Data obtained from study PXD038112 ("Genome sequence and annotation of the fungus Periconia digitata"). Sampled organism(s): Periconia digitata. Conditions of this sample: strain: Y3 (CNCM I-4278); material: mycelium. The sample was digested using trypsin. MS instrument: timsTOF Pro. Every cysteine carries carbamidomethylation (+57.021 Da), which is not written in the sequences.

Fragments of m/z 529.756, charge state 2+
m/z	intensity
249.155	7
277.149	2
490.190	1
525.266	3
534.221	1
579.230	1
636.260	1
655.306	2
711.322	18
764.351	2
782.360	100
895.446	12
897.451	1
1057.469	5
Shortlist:
  YIAGESYAGK (confidence 0.90)
PTMs: none
Molecular formula: C48H71N11O16
Matched intensity: 91%
Cleavages seen: 4 of 9
From protein: Carboxypeptidase (PDIGIT_LOCUS6610, A0A9W4UCM6)
Protein positions: 208-217
Observed mass: 1057.497 Da
Labelled peaks:
y5+ 525.266
y7+ 711.322
y8+ 782.360
y9+ 895.446
y8-H2O+ 764.351
a2+ 249.155